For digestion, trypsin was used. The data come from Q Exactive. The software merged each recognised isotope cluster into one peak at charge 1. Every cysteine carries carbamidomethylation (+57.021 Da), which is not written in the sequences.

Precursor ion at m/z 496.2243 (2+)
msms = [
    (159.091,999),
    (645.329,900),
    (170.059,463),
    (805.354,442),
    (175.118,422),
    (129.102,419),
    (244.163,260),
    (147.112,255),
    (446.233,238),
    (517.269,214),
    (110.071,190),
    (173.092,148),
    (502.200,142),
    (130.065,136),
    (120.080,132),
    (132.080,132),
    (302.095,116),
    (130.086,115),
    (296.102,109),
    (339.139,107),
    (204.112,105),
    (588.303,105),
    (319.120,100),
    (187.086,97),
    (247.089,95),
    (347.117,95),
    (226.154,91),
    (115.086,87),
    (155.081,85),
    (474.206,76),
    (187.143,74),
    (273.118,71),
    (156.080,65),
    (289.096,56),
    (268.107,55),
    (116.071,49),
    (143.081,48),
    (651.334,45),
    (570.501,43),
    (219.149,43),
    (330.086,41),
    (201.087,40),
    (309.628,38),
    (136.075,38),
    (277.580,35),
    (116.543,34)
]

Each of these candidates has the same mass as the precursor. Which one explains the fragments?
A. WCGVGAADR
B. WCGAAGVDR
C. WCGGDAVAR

Choose B, WCGAAGVDR. Matched b and y ions stand at 5 for A, 7 for B and 5 for C.

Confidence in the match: confident, 99%
Ions assigned:
AA-28 internal: 115.086
AA internal: 143.081
imm. W: 159.091
y1: 175.118
y2-17: 273.118
CGA internal: 289.096
a2: 319.120
b2: 347.117
y4: 446.233
y5: 517.269
y6: 588.303
y7: 645.329
y8: 805.354